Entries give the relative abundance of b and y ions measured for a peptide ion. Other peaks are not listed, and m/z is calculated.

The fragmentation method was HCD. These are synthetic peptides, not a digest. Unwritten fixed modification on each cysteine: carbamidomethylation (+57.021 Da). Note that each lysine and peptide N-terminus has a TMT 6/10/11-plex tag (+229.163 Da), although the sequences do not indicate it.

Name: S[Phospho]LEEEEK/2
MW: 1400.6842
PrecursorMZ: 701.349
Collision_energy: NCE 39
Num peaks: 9
376.276 100 y1
397.169 38 b1
505.318 60 y2
634.361 50 y3
639.295 7 b3
763.404 45 y4
768.338 7 b4
892.446 27 y5
1005.530 27 y6

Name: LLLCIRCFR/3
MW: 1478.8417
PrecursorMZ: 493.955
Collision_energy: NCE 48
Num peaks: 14
175.119 40 y1
319.663 1 y4^2
322.187 14 y2
343.254 100 b1
376.205 3 y5^2
456.221 3 y6^2
456.338 87 b2
482.218 25 y3
499.823 4 b6^2
512.763 3 y7^2
569.305 5 y8^2
569.422 29 b3
729.453 7 b4
842.537 1 b5

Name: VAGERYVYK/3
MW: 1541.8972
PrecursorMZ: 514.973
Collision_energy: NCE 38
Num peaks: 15
329.239 20 b1
371.724 44 b5^2
376.276 64 y1
400.276 17 b2
453.256 4 b6^2
457.297 14 b3
479.290 22 y5^2
502.790 8 b7^2
539.339 100 y2
572.322 4 y7^2
584.322 14 b8^2
586.340 24 b4
607.840 32 y8^2
638.407 35 y3
801.471 32 y4

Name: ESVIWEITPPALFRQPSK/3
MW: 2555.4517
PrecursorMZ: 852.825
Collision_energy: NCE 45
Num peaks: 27
359.213 49 b1
376.276 23 y1
446.245 91 b2
463.308 8 y2
496.298 1 y6^2
545.313 100 b3
560.361 47 y3
636.885 5 y9^2
658.397 88 b4
685.411 16 y10^2
688.419 8 y4
735.935 2 y11^2
792.477 2 y12^2
844.477 30 b5
973.519 38 b6
991.589 3 y6
1086.603 5 b7
1099.630 1 y17^2
1104.673 2 y7
1175.710 3 y8
1187.651 2 b8
1272.763 11 y9
1369.815 22 y10
1470.863 4 y11
1583.947 3 y12
1712.990 2 y13
1899.069 2 y14

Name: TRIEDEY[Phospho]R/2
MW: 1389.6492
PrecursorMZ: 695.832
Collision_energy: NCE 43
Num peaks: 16
175.119 99 y1
331.218 17 b1
365.226 6 b4^2
418.149 100 y2
422.740 40 b5^2
487.261 11 b6^2
487.319 17 b2
530.727 6 y7^2
547.191 63 y3
608.776 11 b7^2
662.218 15 y4
729.446 16 b4
791.261 8 y5
844.473 66 b5
904.345 12 y6
973.515 18 b6